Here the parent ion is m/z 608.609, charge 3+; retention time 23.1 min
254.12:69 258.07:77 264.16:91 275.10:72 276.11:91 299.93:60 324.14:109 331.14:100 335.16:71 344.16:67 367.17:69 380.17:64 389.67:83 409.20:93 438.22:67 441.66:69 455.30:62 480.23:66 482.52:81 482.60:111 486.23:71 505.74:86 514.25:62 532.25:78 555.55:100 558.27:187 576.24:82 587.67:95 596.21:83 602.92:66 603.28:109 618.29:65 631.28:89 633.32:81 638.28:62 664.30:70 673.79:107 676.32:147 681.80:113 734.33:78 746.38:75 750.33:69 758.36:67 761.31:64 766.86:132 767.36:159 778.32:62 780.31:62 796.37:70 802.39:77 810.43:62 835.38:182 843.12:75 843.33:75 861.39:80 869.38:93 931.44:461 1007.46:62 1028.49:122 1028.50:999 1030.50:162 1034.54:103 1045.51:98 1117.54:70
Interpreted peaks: [(275.10, "b(2)-NH3"), (331.14, "b(3)-H2O"), (367.17, "y(7)++"), (505.74, "y(10)-H2O++"), (532.25, "b(5)-NH3"), (558.27, "y(11)++"), (638.28, "y(12)++"), (676.32, "y(6)"), (681.80, "y(13)++"), (766.86, "y(15)++"), (767.36, "y(15)++ iso1"), (778.32, "b(7)-H2O"), (931.44, "y(9)"), (1028.49, "y(10)")]
Candidate: QYGLSC[+57.0215]SPPTGGGSHYR (very high)
PTMs: carbamidomethylation on C6; Chemical formula: C77H114N24O26S; Calculated mass: 1822.8057 Da; Bond coverage: 8 of 16; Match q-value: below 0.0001; Precursor neutral mass: 1822.805 Da; Stretches of unproven order: Q1-Y2, G3-L4, P9-T10, G12-R17

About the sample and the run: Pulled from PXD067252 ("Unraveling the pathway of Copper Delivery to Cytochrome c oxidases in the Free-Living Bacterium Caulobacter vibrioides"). The sample was sourced from Caulobacter vibrioides NA1000. Sample details: strain: NA1000; material: whole cells. Protease: trypsin. MS/MS acquired on timsTOF Pro.